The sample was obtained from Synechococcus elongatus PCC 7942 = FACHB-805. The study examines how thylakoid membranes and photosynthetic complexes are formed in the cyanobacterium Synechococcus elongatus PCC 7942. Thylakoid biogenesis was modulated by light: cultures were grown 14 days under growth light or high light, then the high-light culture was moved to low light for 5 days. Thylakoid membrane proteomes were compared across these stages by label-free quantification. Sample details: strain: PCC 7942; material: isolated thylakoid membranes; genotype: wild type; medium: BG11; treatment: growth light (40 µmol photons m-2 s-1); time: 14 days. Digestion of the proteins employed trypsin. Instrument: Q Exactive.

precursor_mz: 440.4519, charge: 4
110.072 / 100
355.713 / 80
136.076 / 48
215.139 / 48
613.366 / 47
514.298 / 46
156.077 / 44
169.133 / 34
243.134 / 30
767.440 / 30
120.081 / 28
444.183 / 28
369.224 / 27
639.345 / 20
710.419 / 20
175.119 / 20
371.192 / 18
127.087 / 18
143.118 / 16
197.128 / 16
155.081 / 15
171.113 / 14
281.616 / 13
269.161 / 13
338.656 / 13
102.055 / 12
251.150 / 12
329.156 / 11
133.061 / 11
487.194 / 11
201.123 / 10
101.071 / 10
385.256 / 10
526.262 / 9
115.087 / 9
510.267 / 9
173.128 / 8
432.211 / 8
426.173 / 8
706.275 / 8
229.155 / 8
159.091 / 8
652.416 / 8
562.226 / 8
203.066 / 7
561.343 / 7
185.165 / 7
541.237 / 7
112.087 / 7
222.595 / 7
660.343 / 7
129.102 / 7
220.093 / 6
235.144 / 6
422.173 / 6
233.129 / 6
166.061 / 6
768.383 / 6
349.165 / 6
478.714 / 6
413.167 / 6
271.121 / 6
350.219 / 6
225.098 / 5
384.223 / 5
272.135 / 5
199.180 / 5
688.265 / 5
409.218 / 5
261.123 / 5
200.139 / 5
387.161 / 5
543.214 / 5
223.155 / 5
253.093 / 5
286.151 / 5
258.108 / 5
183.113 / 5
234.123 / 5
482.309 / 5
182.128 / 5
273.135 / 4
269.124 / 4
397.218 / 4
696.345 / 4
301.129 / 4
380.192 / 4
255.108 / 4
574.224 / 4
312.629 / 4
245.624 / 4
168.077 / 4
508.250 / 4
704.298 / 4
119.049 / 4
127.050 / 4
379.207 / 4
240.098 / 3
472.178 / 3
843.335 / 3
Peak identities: 110.072 = Imm-H; 112.087 = Imm-R-NH3; 133.061 = y1; 136.076 = Imm-Y; 156.077 = b3-H2O^2+; 203.066 = y2-NH3; 220.093 = y2; 222.595 = b4^2+; 271.121 = b5^2+; 329.156 = b3; 350.219 = internal VLH; 387.161 = internal DRD; 413.167 = y7-H2O^2+; 422.173 = y7^2+; 426.173 = b4-H2O; 444.183 = b4; 472.178 = y4; 478.714 = y8^2+; 487.194 = internal HYAD; 541.237 = b5; 543.214 = y5; 688.265 = y6-H2O; 704.298 = b6; 706.275 = y6; 843.335 = y7
Ranked matches:
- GDRDPYVLHYADHSN | almost certain, 99%
PTMs: none; Explained intensity: 29%; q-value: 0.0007; Protein match: Geranylgeranyl reductase (Synpcc7942_0385, Q31RA2); Protein positions: 166-180; Specificity: one end was not made by the enzyme; Order taken from the database: G1-R3, D12-H13